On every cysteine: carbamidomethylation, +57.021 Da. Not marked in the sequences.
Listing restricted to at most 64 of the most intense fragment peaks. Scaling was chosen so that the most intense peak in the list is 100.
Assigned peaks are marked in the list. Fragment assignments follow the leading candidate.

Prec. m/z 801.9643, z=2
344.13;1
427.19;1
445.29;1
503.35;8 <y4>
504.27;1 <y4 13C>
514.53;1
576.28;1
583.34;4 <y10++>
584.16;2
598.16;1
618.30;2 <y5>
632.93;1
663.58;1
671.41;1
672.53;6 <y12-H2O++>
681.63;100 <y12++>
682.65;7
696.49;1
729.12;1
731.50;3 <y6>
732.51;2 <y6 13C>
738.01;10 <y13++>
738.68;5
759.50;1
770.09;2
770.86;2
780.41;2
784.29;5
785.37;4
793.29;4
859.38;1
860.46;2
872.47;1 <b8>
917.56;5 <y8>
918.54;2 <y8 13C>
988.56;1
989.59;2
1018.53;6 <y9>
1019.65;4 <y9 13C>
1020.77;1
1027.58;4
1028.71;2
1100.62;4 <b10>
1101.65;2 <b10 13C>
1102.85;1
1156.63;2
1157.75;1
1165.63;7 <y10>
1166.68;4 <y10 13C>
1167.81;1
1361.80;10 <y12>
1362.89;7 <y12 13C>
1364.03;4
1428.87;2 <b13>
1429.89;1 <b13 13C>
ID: KIPVFTGELDSLKR
Probability: 0.99
PTMs: none | Chemical formula: C73H123N19O21 | Explained intensity: 73% | Bond coverage: 9 of 13 | Measured neutral mass: 1601.914 Da

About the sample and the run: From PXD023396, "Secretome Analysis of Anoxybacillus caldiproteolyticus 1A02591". Organism: Thermaerobacillus caldiproteolyticus. Sample conditions: strain: 1A02591; material: culture supernatant (secretome); medium: casein medium (0.3% casein, 0.2% yeast extract, artificial seawater, pH 7.5); time: 12 h growth at 55°C; extract: TCA/acetone precipitated proteins, trypsin digest; genome: JAEILW000000000. Enzyme: trypsin. Acquisition: CID on LTQ Orbitrap Elite. The fragment scans are low resolution (about ±0.5 m/z).